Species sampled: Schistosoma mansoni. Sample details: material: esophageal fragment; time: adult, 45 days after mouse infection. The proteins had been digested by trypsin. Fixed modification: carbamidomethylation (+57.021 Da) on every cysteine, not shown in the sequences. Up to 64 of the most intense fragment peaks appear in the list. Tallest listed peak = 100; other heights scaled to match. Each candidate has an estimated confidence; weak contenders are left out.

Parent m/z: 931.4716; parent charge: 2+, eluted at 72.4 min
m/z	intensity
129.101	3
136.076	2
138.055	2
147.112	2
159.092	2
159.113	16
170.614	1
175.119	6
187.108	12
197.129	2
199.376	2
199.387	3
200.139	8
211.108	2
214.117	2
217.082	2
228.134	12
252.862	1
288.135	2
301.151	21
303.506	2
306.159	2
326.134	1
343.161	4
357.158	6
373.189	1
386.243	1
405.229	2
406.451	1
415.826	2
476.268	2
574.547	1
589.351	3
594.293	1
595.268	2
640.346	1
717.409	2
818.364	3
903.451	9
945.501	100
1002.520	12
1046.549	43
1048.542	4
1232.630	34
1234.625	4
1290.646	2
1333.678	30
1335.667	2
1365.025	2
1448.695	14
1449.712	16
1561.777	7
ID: SVNLDTWTPMQLAVMR (confidence 0.99)
Formula: C81H132N22O24S2
Theoretical neutral mass: 1860.9226 Da
Explained intensity: 79%
Bond coverage: 13 of 15
Peak identities:
175.119  y1
306.159  y2
405.229  y3
476.268  y4
589.351  y5
717.409  y6
945.501  y8
1046.549  y9
1232.630  y10
1333.678  y11
1448.695  y12
1561.777  y13
187.108  b2
301.151  b3
159.113  a2
200.139  int(NL-CO)
214.117  int(VN)
217.082  int(DT)
228.134  int(NL)
288.135  int(TW)
343.161  int(NLD)
357.158  int(PMQ)
373.189  int(MQL)
640.346  int(PMQLAV)
159.092  immonium W